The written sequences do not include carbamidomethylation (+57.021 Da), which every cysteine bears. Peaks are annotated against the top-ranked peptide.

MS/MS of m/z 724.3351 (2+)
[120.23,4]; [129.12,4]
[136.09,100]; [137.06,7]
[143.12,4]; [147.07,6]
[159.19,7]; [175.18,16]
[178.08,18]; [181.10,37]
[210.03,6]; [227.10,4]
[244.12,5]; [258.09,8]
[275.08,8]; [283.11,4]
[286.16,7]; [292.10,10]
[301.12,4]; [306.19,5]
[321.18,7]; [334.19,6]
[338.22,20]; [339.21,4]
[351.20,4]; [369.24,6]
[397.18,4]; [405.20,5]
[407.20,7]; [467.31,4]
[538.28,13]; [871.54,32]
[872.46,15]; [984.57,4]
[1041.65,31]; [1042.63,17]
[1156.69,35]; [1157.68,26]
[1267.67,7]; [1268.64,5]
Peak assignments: 1156.69 = y9, 871.54 = y6, 1041.65 = y8, 1157.68 = y9 13C, 338.22 = y2, 1042.63 = y8 13C, 175.18 = y1, 872.46 = y6 13C, 538.28 = y4, 292.10 = b2, 275.08 = b2-NH3, 407.20 = b3, 1267.67 = y10-NH3, 159.19 = immonium W, 321.18 = y2-NH3, 1268.64 = y10-NH3 13C, 467.31 = y3, 120.23 = immonium F, 984.57 = y7
Proposed peptide: YQDGIFWAEYR
Match confidence: firm
Modifications: none
Calculated monoisotopic mass: 1446.6568 Da
Precursor mass error: -0.8 ppm
Matched intensity: 52%
Bonds covered: 8 of 10
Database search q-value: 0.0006

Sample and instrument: The enzyme used for digestion was trypsin. Method used for fragmentation: HCD. Fragment tolerance: 0.5 m/z.